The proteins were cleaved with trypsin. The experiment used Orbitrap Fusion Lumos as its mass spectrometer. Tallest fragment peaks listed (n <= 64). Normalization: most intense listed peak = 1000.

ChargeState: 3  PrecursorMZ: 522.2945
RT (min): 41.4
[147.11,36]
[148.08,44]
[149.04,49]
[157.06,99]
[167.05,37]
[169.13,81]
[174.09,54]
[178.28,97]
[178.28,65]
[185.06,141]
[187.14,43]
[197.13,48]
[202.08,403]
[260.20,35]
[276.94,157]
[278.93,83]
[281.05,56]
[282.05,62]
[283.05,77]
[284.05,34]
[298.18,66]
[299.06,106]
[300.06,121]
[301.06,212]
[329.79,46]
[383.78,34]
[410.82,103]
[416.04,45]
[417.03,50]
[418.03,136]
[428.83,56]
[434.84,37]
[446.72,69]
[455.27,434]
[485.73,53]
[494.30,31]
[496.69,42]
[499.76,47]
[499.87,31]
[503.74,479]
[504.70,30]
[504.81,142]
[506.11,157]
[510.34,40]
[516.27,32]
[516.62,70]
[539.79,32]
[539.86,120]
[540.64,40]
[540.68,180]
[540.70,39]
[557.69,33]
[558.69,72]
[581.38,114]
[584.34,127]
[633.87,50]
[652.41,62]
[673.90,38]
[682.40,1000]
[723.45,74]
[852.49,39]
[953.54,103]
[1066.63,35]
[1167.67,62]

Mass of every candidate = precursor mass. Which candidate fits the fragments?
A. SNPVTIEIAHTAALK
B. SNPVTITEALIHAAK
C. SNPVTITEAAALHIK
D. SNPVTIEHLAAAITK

Chosen: C (SNPVTITEAAALHIK). Number of matched b and y ions: 9 for A, 11 for B, 14 for C and 8 for D.

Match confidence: confident
Ion assignments: [(147.11, "y1"), (174.09, "a2"), (185.06, "b2-NH3"), (202.08, "b2"), (260.20, "y2"), (298.18, "internal-PVT"), (455.27, "y13+++"), (510.34, "y4"), (516.62, "precursor-NH3+++"), (581.38, "y5"), (584.34, "y11++"), (633.87, "y12++"), (652.41, "y6"), (682.40, "y13++"), (723.45, "y7"), (852.49, "y8"), (953.54, "y9"), (1066.63, "y10"), (1167.67, "y11")]